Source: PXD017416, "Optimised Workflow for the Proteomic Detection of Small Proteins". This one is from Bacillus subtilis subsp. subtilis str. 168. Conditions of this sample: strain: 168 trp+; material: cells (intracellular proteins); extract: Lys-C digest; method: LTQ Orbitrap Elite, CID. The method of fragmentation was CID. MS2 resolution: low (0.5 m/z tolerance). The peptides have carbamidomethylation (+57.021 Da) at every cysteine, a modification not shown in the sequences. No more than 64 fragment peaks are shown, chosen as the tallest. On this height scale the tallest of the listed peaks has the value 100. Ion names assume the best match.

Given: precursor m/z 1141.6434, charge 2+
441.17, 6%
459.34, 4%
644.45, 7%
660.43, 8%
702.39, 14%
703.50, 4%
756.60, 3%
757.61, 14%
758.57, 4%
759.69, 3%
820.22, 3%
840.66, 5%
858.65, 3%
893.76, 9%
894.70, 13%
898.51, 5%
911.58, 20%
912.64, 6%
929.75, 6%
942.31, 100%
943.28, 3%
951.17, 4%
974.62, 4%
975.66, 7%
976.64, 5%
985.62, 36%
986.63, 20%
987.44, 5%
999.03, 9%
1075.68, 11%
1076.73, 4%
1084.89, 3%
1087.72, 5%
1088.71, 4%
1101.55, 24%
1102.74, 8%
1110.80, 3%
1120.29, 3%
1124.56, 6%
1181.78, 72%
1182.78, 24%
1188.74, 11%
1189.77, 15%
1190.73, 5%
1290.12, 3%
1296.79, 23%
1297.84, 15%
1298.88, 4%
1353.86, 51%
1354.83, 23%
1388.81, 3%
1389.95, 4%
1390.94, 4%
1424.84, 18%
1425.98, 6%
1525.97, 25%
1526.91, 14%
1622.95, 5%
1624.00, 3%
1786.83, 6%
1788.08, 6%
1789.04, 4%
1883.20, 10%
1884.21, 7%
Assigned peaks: {"y6": 660.43, "y9": 985.62, "y11": 1181.78, "y12": 1296.79, "y13": 1353.86, "y14": 1424.84, "y15": 1525.97, "y16^2+": 820.22, "y17^2+": 893.76, "y18": 1883.20, "y18^2+": 942.31, "y19^2+": 999.03, "b5": 644.45, "b6": 757.61, "b7": 858.65, "b8": 929.75, "b9": 986.63, "b10": 1101.55, "b12": 1297.84, "b15": 1622.95, "b7-18": 840.66, "b8-18": 911.58, "b6 M+1": 758.57, "b9 M+1": 987.44, "b10 M+1": 1102.74, "y11 M+1": 1182.78, "b12 M+1": 1298.88, "y13 M+1": 1354.83, "y14 M+1": 1425.98, "y15 M+1": 1526.91, "b15 M+1": 1624.00, "y18 M+1": 1884.21}
Candidates: {"(+26)-LFIPFITAGDPVPEVSIELAK": 0.85, "another sequence or form": 0.15}
Theoretical neutral mass: 2281.2610 Da
Mass error: +4.9 ppm
Bond coverage: 11 of 20
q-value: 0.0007
Source protein: Tryptophan synthase alpha chain (trpA, P07601)
Taxon: Bacillus subtilis
Neutral mass: 2281.272 Da